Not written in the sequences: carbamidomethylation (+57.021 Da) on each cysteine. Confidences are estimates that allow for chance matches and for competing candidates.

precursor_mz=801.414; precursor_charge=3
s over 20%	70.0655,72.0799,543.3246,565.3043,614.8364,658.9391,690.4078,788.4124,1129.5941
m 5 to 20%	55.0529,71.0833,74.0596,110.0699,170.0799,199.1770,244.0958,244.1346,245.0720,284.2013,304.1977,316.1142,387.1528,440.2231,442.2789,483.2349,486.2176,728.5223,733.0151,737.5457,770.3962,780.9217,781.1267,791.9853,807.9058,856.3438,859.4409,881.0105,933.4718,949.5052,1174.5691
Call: LFDELGIAAEDVPVDQFTPLGR
Confidence: 90%
Elemental formula: C109H168N26O35; Monoisotopic mass: 2401.2165 Da; Bond coverage: 8 of 21; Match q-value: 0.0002
Identified fragments: y4 at 442.28, y5 at 543.32, y8 at 933.47, y10 at 1129.59, y10^2 at 565.30, y11^2 at 614.84, y15^2 at 807.91, y18^2 at 949.51, b7 at 788.41, b8 at 859.44, b11 at 1174.57, b7-18 at 770.40, int AED at 316.11, int AAED at 387.15, imm P at 70.07, imm V at 72.08, imm T at 74.06

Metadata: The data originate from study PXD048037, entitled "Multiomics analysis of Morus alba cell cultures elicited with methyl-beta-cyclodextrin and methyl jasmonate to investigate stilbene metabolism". The sample under study is from Morus alba. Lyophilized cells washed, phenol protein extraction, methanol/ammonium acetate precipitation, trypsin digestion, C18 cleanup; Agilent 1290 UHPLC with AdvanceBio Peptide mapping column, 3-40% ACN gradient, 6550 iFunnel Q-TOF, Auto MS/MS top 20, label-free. Digestion of the proteins employed trypsin. For these measurements the instrument was 6550 iFunnel Q-TOF LC/MS and fragmentation was done by CID.